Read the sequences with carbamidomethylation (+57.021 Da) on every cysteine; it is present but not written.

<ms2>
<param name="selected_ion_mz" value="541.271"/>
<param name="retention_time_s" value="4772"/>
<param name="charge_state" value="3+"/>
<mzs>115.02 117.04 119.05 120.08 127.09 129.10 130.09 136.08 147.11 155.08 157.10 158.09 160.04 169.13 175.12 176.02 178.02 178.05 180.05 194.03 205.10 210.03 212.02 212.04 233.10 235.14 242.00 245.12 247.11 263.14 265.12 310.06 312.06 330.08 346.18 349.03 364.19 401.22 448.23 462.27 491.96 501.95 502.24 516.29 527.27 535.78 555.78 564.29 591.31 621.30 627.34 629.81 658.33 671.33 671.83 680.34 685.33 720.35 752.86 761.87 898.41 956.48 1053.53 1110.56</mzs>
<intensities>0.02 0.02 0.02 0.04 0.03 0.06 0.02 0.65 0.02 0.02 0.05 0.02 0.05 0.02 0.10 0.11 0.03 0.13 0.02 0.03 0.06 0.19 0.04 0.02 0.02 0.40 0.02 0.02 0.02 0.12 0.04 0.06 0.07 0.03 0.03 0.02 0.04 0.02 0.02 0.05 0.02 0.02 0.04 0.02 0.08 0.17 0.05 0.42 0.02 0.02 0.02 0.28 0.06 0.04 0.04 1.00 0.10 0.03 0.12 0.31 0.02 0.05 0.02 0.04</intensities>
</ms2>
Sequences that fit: {"VYTMGPPREELSSR": "firm, 99%"}
Chemical formula: C69H112N20O23S; Theoretical neutral mass: 1620.7930 Da; Backbone bonds with an ion: 9 of 13; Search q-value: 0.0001; Neutral mass: 1620.791 Da
Annotation: 175.12 [y1]; 462.27 [y4]; 591.31 [y5]; 720.35 [y6]; 535.78 [y9(2+)]; 564.29 [y10(2+)]; 629.81 [y11(2+)]; 680.34 [y12(2+)]; 761.87 [y13(2+)]; 263.14 [b2]; 364.19 [b3]; 158.09 [y1-NH3]; 956.48 [y8-NH3]; 1053.53 [y9-NH3]; 527.27 [y9-NH3(2+)]; 1110.56 [y10-NH3]; 555.78 [y10-NH3(2+)]; 621.30 [y11-NH3(2+)]; 671.33 [y12-H2O(2+)]; 752.86 [y13-H2O(2+)]; 346.18 [b3-H2O]; 235.14 [a2]; 127.09 [GP-CO internal]; 155.08 [GP internal]; 205.10 [TM-CO internal]; 233.10 [TM internal]; 247.11 [YT-H2O internal]; 265.12 [YT internal]; 136.08 [immonium Y]; 671.83 [y12-H2O(2+)+i]

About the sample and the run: The origin of the sample is Mus musculus. Sample conditions: material: embryonic stem cells; genotype: Usp7 knockout; treatment: anti-USP7 immunoprecipitation; extract: USP7 immunoprecipitate. Protein digestion was performed with trypsin. Data acquired on Q Exactive Plus.